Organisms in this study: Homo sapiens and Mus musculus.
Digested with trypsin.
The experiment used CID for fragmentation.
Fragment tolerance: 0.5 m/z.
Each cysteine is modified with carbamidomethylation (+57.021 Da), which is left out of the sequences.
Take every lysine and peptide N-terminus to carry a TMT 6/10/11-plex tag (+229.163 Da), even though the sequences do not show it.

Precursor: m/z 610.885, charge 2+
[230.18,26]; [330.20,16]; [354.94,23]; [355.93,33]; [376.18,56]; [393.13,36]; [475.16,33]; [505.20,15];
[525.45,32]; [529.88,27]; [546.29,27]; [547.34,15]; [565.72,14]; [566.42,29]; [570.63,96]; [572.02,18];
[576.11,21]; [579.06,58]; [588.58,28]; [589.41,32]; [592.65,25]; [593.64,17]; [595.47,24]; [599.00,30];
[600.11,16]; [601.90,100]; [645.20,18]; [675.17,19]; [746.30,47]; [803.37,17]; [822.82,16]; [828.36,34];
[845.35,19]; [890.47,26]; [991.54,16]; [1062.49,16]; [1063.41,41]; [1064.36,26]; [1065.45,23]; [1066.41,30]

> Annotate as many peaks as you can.
376.18: y1 +K
546.29: y3 +AV
803.37: y6 +GTV
890.47: y7 +S
576.11: b4
675.17: b5 +V
845.35: b7 +AV
475.16: b3 or y2
746.30: y5 or b6
601.90: parent-H2O(2+)

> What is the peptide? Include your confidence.
TSGTVAVK
Probability: 0.99

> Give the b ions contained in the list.
b4, b5 and b7.

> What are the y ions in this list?
y1, y3, y6 and y7.

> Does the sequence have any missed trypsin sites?
Missed cleavages: none.